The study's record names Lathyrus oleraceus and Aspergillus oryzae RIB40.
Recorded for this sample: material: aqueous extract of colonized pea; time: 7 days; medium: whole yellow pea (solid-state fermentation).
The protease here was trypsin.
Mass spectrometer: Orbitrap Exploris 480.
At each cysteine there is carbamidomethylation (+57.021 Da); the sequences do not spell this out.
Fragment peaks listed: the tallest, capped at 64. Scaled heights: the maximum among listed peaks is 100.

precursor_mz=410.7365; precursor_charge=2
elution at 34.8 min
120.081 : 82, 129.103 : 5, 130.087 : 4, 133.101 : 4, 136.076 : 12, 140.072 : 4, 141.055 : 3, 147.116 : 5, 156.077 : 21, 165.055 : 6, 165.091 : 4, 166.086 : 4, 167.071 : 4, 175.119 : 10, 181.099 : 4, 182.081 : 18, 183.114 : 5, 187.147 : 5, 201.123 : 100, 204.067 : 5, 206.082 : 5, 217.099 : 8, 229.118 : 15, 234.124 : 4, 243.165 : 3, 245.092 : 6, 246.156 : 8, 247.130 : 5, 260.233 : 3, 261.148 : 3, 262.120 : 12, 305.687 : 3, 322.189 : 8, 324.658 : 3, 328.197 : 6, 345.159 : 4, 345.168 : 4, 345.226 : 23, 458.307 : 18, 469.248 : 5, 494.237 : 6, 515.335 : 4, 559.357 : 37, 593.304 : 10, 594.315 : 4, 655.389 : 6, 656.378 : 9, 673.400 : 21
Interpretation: FNTLVAR (very strong, 99%)
Elemental formula: C37H61N11O10
Calculated monoisotopic mass: 819.4603 Da
Matched intensity: 45%
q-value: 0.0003
Protein: Probable alpha-galactosidase A (aglA, Q2UT06)
Species: Aspergillus oryzae
Residues whose order the peaks leave open: none
Assigned peaks: 175.119 = y1 | 246.156 = y2 | 345.226 = y3 | 458.307 = y4 | 559.357 = y5 | 673.400 = y6 | 262.120 = b2 | 328.197 = y3-17 | 655.389 = y6-18 | 656.378 = y6-17 | 245.092 = b2-17 | 345.159 = b3-18 | 234.124 = a2 | 120.081 = Imm-F